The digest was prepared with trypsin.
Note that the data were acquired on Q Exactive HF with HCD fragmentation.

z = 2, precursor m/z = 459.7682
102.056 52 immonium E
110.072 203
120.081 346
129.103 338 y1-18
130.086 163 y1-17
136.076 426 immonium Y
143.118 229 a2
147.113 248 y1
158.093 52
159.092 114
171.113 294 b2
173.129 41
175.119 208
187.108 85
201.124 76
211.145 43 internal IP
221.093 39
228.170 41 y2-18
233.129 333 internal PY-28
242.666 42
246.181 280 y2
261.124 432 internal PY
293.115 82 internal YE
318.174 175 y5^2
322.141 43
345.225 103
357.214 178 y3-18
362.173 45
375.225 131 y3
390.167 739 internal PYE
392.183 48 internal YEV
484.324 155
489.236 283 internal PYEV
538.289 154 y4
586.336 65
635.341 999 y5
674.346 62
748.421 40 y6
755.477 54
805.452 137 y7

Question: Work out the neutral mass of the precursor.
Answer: Take the m/z, subtract 1.00728, multiply what remains by 2, and you get 917.522 Da.

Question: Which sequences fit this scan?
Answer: LGIPYEVK - 0.99